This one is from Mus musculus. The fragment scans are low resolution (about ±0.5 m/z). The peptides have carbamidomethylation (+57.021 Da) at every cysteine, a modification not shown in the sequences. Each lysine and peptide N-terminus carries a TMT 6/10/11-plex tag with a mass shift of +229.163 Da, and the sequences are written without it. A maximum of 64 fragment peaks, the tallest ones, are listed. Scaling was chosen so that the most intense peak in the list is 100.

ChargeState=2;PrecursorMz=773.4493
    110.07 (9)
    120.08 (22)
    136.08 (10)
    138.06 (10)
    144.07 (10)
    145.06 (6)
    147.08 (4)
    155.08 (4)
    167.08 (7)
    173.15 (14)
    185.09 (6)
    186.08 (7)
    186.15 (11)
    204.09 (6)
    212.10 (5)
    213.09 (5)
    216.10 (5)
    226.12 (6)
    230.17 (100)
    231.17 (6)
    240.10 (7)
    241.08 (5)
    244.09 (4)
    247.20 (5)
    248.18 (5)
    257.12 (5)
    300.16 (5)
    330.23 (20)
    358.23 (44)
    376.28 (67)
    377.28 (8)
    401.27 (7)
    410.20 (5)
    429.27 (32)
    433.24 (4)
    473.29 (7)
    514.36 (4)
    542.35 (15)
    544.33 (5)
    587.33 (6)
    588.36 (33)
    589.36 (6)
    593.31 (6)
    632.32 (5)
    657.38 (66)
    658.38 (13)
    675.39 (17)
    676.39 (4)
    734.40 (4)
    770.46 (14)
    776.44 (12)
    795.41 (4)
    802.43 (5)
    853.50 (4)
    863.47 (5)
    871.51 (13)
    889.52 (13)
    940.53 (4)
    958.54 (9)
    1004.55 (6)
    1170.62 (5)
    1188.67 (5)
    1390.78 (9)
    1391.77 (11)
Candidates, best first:
#1 M[Oxidation]PNSTIPALK (0.90)
Modifications: oxidation on M1
Precursor mass error: -10.4 ppm
Matched intensity: 43%
Bond coverage: 6 of 9
Protein's organism: Mus musculus
Peak identities:
ion	m/z
y1-H2O	358.23
y1	376.28
b1	377.28
y3-H2O	542.35
b3	588.36
b3 isotope	589.36
y4 or b4-H2O	657.38
b4	675.39
b4 isotope	676.39
y5	770.46
b5	776.44
y6-H2O	853.50
y6 or b6-H2O	871.51
b6	889.52
y7-H2O	940.53
y7	958.54
b9	1170.62